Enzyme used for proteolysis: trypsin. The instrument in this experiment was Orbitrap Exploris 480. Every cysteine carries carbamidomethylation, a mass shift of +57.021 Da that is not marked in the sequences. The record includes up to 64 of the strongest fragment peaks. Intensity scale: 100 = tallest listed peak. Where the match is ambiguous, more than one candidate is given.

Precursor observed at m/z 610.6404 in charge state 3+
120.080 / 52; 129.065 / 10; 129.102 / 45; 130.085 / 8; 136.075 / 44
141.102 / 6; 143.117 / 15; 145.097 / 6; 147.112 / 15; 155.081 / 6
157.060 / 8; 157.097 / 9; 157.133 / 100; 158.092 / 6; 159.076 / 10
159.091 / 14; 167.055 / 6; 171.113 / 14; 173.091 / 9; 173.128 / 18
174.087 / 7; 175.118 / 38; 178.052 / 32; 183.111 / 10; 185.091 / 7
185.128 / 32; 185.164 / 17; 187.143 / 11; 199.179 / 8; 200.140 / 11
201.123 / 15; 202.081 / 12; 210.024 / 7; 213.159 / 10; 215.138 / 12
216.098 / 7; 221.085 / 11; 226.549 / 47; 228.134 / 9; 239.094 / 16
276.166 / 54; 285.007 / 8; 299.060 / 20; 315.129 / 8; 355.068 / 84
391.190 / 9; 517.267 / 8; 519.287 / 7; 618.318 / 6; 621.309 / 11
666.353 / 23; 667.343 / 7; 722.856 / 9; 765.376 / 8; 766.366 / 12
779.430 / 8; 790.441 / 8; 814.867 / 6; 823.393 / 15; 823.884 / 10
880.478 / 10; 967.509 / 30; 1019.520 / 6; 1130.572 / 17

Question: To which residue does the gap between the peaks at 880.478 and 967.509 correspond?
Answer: The distance between the peaks is 87.031, which fits the residue mass of serine (S), 87.032.

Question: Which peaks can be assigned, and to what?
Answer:
120.080,imm(F)
136.075,imm(Y)
158.092,y1-NH3+
173.128,a2+
175.118,y1+
183.111,b2-H2O+
201.123,b2+
276.166,y2+
315.129,GEQ internal
391.190,y3+
519.287,y4+
621.309,y10-NH3++
666.353,y5+
722.856,y12++
779.430,y6+
880.478,y7+
967.509,y8+
1130.572,y9+

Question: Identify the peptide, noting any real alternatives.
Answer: SINAGEQYSTIFKDTR [0.99]

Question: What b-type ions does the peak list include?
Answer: b2.